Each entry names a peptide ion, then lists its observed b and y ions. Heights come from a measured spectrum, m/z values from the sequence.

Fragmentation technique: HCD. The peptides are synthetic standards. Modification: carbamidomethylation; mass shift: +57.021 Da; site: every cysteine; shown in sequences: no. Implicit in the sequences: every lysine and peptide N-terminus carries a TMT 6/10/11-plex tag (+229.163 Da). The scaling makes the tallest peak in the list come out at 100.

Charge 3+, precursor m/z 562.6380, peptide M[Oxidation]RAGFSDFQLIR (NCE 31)
175.119	94 <y(1)>
267.157	8 <b(2)(2+)>
288.203	7 <y(2)>
302.676	2 <b(3)(2+)>
331.186	2 <b(4)(2+)>
338.711	6 <y(5)(2+)>
401.287	15 <y(3)>
404.720	2 <b(5)(2+)>
439.740	3 <y(7)(2+)>
505.750	67 <b(7)(2+)>
529.346	22 <y(4)>
579.284	15 <b(8)(2+)>
643.313	73 <b(9)(2+)>
655.354	33 <y(11)(2+)>
676.414	100 <y(5)>
699.856	68 <b(10)(2+)>
756.398	29 <b(11)(2+)>
791.441	29 <y(6)>
878.473	35 <y(7)>
1025.542	3 <y(8)>
1082.563	8 <y(9)>
1153.600	12 <y(10)>

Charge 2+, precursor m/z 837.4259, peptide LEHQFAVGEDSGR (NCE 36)
175.119	33 <y(1)>
232.140	6 <y(2)>
319.172	100 <y(3)>
343.254	32 <b(1)>
434.199	6 <y(4)>
472.297	49 <b(2)>
478.264	25 <b(6)(2+)>
609.356	26 <b(3)>
620.263	7 <y(6)>
737.414	22 <b(4)>
790.369	11 <y(8)>
884.483	24 <b(5)>
937.437	30 <y(9)>
955.520	24 <b(6)>
1054.588	9 <b(7)>
1065.496	25 <y(10)>
1202.555	36 <y(11)>
1331.597	26 <y(12)>
1355.679	19 <b(10)>
1499.733	10 <b(12)>

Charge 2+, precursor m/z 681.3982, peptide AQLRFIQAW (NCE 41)
205.097	62 <y(1)>
276.134	19 <y(2)>
301.207	50 <b(1)>
349.729	69 <b(4)(2+)>
423.263	19 <b(5)(2+)>
429.266	100 <b(2)>
479.805	27 <b(6)(2+)>
542.350	50 <b(3)>
543.835	73 <b(7)(2+)>
579.353	15 <b(8)(2+)>
698.451	12 <b(4)>
820.446	12 <y(6)>
845.519	8 <b(5)>
933.531	19 <y(7)>
958.604	19 <b(6)>
1061.589	27 <y(8)>
1086.662	15 <b(7)>